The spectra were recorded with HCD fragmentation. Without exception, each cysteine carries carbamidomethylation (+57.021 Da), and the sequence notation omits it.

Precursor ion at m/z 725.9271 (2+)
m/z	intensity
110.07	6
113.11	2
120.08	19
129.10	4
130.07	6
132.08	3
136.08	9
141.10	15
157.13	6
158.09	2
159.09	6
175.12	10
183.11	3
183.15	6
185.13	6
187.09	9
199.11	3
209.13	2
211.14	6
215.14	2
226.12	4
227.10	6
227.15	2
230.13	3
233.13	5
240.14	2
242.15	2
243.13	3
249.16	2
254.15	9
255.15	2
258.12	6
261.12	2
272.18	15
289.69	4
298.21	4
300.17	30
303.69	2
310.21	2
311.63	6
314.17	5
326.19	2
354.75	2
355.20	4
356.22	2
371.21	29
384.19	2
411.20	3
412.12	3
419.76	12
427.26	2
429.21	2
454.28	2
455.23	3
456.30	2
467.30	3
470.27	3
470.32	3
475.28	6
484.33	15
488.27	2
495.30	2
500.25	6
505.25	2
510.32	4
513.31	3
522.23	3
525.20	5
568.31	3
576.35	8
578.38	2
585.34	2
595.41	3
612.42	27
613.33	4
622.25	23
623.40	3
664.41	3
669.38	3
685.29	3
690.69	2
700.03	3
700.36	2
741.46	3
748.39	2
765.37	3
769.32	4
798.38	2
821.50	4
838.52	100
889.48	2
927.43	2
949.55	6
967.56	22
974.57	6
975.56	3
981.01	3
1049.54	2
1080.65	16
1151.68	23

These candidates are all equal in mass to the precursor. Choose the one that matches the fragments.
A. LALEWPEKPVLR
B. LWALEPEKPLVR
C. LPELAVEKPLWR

Best fit: B

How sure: very high, 99%
Peak assignments: int AL-CO at 157.13, y1-NH3 at 158.09, immonium W at 159.09, y1 at 175.12, int PL-CO at 183.15, int AL at 185.13, int EP-CO at 199.11, int PL at 211.14, int LE-CO at 215.14, int EP at 227.10, int WA-CO at 230.13, int LE at 243.13, int WA at 258.12, a2 at 272.18, b2 at 300.17, int PLV at 310.21, int ALE at 314.17, int PEK at 355.20, b3 at 371.21, y7++ at 419.76, y4-NH3 at 467.30, y8-H2O++ at 475.28, y4 at 484.33, int WALE at 500.25, y10++ at 576.35, a5 at 585.34, y5 at 612.42, b5 at 613.33, int PEKPLV at 664.41, y11++ at 669.38, y6 at 741.46, y7 at 838.52, y8-H2O at 949.55, y8 at 967.56, y9 at 1080.65, y10 at 1151.68